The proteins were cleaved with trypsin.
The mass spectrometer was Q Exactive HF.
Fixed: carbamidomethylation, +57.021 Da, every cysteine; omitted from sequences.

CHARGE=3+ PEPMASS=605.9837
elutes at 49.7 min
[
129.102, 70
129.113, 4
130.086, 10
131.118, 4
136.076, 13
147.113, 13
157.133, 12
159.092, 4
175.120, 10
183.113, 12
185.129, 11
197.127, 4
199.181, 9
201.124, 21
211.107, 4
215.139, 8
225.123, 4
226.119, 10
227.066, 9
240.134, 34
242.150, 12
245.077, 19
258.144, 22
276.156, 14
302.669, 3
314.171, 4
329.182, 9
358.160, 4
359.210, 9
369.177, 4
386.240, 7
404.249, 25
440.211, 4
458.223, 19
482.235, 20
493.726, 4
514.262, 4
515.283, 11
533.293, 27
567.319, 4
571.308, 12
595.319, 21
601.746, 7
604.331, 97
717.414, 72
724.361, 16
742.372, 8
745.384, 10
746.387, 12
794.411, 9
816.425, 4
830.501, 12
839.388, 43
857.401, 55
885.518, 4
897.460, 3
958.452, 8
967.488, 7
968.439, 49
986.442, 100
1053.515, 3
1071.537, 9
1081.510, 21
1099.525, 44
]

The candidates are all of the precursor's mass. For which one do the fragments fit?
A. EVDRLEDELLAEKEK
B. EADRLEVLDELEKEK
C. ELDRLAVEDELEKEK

(A)
The counts of b and y ions that match are 15 for A, 4 for B and 7 for C.

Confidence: 99%
Identified fragments:
129.102,y1-H2O
129.113,imm R
130.086,y1-NH3
147.113,y1
157.133,internal LA-CO
185.129,internal LA
201.124,a2
211.107,b2-H2O
227.066,internal ED-H2O
245.077,internal ED
258.144,y2-H2O
276.156,y2
302.669,y5++
314.171,internal LAE
329.182,internal AEK
358.160,internal LED
359.210,y6++
386.240,y3-H2O
404.249,y3
458.223,internal AEKE
482.235,b4-H2O
493.726,b8++
514.262,internal DRLE
515.283,y4-H2O
533.293,y4
595.319,b5-H2O
604.331,y5
717.414,y6
724.361,b6-H2O
742.372,b6
794.411,y13++
830.501,y7
839.388,b7-H2O
857.401,b7
958.452,a8
968.439,b8-H2O
986.442,b8
1071.537,a9
1081.510,b9-H2O
1099.525,b9